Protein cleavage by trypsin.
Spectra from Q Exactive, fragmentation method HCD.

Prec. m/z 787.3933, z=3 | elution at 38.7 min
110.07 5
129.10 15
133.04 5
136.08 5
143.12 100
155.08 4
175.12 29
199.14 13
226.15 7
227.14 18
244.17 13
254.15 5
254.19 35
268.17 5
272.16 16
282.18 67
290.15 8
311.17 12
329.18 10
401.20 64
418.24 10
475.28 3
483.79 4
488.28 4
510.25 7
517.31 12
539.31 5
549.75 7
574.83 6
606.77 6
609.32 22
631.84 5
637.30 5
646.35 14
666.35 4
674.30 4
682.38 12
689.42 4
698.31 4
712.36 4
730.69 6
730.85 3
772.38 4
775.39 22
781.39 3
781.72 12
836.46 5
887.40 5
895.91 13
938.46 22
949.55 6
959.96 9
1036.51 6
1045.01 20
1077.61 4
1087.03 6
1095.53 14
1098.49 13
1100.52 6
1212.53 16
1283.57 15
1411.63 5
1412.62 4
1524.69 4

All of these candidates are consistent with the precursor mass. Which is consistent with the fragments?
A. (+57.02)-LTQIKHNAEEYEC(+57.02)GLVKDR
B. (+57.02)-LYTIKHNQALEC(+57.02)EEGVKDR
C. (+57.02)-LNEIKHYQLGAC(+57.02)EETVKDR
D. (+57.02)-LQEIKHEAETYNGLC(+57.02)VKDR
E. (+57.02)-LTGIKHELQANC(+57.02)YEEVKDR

The answer is E. Tally of matched b and y ions: 7 for A, 5 for B, 5 for C, 5 for D and 25 for E.

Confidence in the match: probable
Peak annotations:
ion	m/z
imm. H	110.07
imm. C(cam)	133.04
imm. Y	136.08
a1	143.12
y1	175.12
a2	244.17
b2-H2O	254.15
b2	272.16
y2	290.15
b3-H2O	311.17
b3	329.18
y3	418.24
b8²⁺	475.28
y4	517.31
b9²⁺	539.31
y8²⁺	549.75
b10²⁺	574.83
y9²⁺	606.77
b11²⁺	631.84
y5	646.35
b6-H2O	689.42
y18³⁺	730.69
y6	775.39
parent-H2O³⁺	781.39
parent-NH3³⁺	781.72
b7	836.46
y14-NH3²⁺	887.40
y14²⁺	895.91
y7	938.46
b8	949.55
y15²⁺	959.96
y17²⁺	1045.01
y18-NH3²⁺	1087.03
y18²⁺	1095.53
y8	1098.49
y9	1212.53
y10	1283.57
y11	1411.63